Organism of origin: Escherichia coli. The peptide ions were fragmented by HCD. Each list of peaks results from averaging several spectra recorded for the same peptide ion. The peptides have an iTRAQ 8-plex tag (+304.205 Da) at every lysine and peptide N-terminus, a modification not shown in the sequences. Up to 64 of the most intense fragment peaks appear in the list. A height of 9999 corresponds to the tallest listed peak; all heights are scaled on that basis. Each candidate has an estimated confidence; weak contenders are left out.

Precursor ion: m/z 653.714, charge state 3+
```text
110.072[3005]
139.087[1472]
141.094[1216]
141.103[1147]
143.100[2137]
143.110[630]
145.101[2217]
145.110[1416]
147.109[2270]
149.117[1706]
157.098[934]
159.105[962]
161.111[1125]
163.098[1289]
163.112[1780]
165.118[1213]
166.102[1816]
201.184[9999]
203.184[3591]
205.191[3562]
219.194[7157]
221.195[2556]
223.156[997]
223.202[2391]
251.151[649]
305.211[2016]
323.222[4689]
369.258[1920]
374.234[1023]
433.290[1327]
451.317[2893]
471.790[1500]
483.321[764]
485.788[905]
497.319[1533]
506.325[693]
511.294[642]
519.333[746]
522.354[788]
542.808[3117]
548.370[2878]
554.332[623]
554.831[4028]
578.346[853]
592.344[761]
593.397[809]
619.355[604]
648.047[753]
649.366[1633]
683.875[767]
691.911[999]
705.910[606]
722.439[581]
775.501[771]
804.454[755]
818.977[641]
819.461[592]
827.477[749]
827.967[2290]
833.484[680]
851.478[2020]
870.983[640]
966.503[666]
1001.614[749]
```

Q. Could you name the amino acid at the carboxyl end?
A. K = lysine.

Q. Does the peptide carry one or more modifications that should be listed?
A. Yes. Modification list: deamidation on N4.

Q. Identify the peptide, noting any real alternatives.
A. KQQN(deam)EEAAK (high)

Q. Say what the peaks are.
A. 305.211 tag ion, 369.258 b1 2+, 433.290 b2 2+, 451.317 y1, 497.319 b3 2+, 522.354 y2, 554.831 b4 2+, 593.397 y3, 619.355 b5 2+, 648.047 precursor-NH3 3+, 683.875 b6 2+, 722.439 y4, 851.478 y5, 966.503 y6